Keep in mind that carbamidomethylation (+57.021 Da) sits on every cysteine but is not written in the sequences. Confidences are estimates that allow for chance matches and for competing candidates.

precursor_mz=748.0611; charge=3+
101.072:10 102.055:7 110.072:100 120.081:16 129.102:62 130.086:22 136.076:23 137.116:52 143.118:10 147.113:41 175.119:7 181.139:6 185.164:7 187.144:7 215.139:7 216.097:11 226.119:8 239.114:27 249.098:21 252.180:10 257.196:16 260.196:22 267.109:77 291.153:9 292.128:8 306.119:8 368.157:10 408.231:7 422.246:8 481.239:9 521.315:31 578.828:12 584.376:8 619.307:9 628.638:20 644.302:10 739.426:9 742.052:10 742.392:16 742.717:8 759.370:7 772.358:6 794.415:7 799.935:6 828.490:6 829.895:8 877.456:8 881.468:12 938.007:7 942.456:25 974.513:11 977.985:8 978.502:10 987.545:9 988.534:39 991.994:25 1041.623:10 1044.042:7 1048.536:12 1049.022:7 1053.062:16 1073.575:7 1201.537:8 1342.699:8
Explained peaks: {"147.11": "y1 +K", "260.20": "y2 +I", "584.38": "y5 +PQV", "828.49": "y7 +PF", "1041.62": "y9 +GR", "521.32": "y9 2+", "578.83": "y10 2+ +D", "1342.70": "y12 +AD", "799.94": "y14 2+ +QK", "881.47": "y15 2+ +Y", "938.01": "y16 2+ +L", "988.53": "y17 2+ +T", "1053.06": "y18 2+ +E", "267.11": "b2 +HE", "368.16": "b3 +T", "481.24": "b4 +L", "644.30": "b5 +Y", "772.36": "b6 +Q", "1201.54": "b10", "829.90": "b14 2+", "942.46": "b16 2+ +PQ", "991.99": "b17 2+ +V", "1048.54": "b18 2+ +I", "129.10": "y1-H2O", "130.09": "y1-NH3", "1044.04": "y18-H2O 2+", "249.10": "b2-H2O", "239.11": "a2", "742.05": "precursor-H2O 3+", "742.39": "precursor-NH3 3+", "187.14": "int. TL-CO", "215.14": "int. TL", "226.12": "int. PQ", "292.13": "int. YQ", "101.07": "imm. Q", "102.06": "imm. E", "110.07": "imm. H", "120.08": "imm. F", "136.08": "imm. Y"}
Candidate: HETLYQKADDGRPFPQVIK [firm, 99%]
Molecular formula: C101H156N28O30
Intensity explained: 74%
Protein: Fructose-bisphosphate aldolase A (ALDOA, P04075)
Residues: 81-99
Residues whose order the peaks leave open: A8-D9, G11-R12, P13-F14, P15-Q16

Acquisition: The sample derives from Homo sapiens. The sample: strain: MCF-7; material: cell lysate; method: SILAC, Q Exactive; silac pair: MCF-7 vs MCF-7 control. Precursors were fragmented using HCD.